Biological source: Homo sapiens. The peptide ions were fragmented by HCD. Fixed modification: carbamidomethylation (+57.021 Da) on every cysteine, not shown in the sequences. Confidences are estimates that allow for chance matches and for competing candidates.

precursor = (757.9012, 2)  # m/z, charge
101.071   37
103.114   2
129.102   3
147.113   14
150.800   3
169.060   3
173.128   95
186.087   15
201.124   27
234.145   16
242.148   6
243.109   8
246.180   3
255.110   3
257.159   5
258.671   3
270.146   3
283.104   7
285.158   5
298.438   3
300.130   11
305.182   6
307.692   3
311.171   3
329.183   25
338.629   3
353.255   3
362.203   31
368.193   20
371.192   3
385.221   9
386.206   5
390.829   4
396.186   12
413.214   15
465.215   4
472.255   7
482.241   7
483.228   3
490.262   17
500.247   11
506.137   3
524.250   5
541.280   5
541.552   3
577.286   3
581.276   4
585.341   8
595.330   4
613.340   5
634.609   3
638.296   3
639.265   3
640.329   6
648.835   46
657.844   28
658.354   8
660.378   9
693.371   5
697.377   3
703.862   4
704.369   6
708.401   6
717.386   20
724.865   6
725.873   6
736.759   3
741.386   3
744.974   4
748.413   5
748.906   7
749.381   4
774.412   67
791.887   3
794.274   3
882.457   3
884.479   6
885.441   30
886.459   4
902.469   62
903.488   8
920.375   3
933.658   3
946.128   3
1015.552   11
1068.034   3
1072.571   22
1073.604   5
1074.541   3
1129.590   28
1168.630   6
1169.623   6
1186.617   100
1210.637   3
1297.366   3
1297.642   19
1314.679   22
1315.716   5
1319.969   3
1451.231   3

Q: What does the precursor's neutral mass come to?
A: That works out to 1513.788 Da: (m/z − 1.00728) × 2.

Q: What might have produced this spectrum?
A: SIQGGGIQGGGIQGASK 99%

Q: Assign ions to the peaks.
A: 147.113 -> y1; 234.145 -> y2; 305.182 -> y3; 362.203 -> y4; 490.262 -> y5; 717.386 -> y8; 774.412 -> y9; 902.469 -> y10; 1015.552 -> y11; 1072.571 -> y12; 1129.590 -> y13; 1186.617 -> y14; 1314.679 -> y15; 657.844 -> y15++; 201.124 -> b2; 329.183 -> b3; 386.206 -> b4; 500.247 -> b6; 741.386 -> b8; 129.102 -> y1-H2O; 472.255 -> y5-H2O; 585.341 -> y6-H2O; 885.441 -> y10-NH3; 1297.642 -> y15-NH3; 648.835 -> y15-H2O++; 311.171 -> b3-H2O; 368.193 -> b4-H2O; 482.241 -> b6-H2O; 173.128 -> a2; 749.381 -> parent-NH3++; 186.087 -> internal-QG; 242.148 -> internal-IQ; 243.109 -> internal-QGG; 285.158 -> internal-GGGI; 300.130 -> internal-QGGG; 101.071 -> Imm-Q

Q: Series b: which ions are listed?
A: b2, b3, b4, b6 and b8.